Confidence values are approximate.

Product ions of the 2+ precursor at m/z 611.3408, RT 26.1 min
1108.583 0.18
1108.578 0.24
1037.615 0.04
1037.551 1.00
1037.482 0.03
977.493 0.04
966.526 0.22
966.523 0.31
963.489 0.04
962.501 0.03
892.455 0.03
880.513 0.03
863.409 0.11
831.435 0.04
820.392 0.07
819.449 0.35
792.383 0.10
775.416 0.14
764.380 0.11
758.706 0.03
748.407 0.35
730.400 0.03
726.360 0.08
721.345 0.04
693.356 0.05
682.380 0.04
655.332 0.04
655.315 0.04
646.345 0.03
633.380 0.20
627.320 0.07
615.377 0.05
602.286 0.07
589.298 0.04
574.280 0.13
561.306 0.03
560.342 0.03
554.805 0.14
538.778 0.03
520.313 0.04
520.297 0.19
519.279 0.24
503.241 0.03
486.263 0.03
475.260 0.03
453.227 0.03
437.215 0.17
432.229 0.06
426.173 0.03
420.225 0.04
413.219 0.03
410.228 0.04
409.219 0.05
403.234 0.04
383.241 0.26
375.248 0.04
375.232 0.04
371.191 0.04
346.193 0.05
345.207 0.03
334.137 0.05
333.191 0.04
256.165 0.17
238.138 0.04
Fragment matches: 383.241 y3 +HVK | 520.297 y4 +H | 633.380 y5 +L | 748.407 y6 +D | 819.449 y7 +A | 410.228 y7(2+) | 966.523 y8 +F | 1037.551 y9 +A | 519.279 y9(2+) | 1108.583 y10 +A | 554.805 y10(2+) | 256.165 b3 +IAA | 403.234 b4 +F | 589.298 b6 +AD | 420.225 b8(2+) +LH | 730.400 y6-H2O | 561.306 a6 | 334.137 FAD internal | 437.215 ADLH internal
Rank 1: IAAFADLHHVK 0.99
Modified residues: none; Chemical formula: C57H88N16O14; Monoisotopic mass: 1220.6666 Da; Error: +0.4 ppm; Intensity explained: 59%; Bond coverage: 8 of 10; Source protein: D-mannonate dehydratase CC0532 (CC_0532, Q9AAR4); Protein positions: 299-309; Observed mass: 1220.667 Da; Residues whose order the peaks leave open: H9-K11

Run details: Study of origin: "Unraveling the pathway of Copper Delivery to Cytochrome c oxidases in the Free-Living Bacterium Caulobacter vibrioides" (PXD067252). Species sampled: Caulobacter vibrioides NA1000. The sample: strain: NA1000; material: whole cells. Digestion enzyme: trypsin. Mass spectrometer: timsTOF Pro.